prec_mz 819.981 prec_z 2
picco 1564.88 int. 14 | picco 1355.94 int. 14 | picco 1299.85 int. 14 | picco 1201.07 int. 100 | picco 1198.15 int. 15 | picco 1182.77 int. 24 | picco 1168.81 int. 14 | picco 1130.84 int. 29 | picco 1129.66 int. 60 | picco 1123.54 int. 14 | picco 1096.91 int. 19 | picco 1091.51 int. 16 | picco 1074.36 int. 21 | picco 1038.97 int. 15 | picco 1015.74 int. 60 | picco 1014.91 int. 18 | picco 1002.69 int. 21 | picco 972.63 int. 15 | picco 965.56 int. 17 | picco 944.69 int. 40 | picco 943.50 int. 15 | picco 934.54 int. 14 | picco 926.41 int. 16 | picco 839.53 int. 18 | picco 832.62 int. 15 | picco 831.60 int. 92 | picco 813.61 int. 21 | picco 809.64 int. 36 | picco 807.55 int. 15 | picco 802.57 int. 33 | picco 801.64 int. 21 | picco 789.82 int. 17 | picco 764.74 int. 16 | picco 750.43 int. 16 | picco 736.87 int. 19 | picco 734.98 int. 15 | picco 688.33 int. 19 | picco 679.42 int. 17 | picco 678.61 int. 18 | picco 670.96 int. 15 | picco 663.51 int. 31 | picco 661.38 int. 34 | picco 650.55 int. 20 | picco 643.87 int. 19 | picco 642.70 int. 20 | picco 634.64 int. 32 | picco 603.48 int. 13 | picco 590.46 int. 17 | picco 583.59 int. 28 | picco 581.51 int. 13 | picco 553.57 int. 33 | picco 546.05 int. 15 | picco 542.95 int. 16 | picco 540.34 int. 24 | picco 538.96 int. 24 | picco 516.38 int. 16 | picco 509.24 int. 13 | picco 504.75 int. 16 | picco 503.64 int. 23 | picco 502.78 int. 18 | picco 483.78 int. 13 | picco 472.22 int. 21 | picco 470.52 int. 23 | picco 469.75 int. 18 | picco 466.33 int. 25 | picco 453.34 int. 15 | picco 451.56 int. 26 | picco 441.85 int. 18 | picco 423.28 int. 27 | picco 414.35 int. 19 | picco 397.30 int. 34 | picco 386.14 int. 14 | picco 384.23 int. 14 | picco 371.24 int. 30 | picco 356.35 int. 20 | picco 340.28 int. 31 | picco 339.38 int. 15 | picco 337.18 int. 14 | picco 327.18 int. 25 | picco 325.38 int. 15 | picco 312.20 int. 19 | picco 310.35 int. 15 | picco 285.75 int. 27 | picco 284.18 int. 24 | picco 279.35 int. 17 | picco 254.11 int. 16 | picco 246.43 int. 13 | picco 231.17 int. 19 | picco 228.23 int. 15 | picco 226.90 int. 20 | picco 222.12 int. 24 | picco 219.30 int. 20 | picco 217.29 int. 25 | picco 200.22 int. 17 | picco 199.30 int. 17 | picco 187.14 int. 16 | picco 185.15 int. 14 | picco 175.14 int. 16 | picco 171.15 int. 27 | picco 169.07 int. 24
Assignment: LLLVANALGIASEQAR
Probability: 99%
Modified residues: none; Intensity explained: 30%; Source protein: Probable plasmid-partitioning protein ParB (DR_B0002, Q9RZV8); Residues: 131-146; Species: Deinococcus radiodurans
Labelled peaks: 175.14 = y1, 199.30 = a2, 228.23 = y2-H2O, 246.43 = y2, 340.28 = b3, 356.35 = y3-H2O, 590.46 = y5, 650.55 = y13 2+, 661.38 = y6, 678.61 = b7-NH3, 813.61 = y8-H2O, 831.60 = y8, 832.62 = y8 isotope, 944.69 = y9, 1015.74 = y10, 1129.66 = y11, 1130.84 = y11 isotope, 1182.77 = y12-H2O, 1201.07 = y12, 1299.85 = y13

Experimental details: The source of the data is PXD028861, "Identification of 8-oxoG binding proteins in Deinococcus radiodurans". The sample derives from Deinococcus radiodurans R1 = ATCC 13939 = DSM 20539. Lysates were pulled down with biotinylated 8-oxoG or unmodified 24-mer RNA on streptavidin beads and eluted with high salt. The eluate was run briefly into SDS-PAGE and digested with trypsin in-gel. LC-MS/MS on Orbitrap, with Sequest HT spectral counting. Conditions of this sample: strain: R1 (ATCC 13939); material: whole-cell lysate; genotype: wild type; treatment: 8-oxoG-modified RNA bait; medium: TGY; time: harvested at OD600 0.8; extract: RNA affinity pull-down eluate. Protease for the digest: trypsin. Peptides were fragmented with HCD. Fragment tolerance: 0.5 m/z.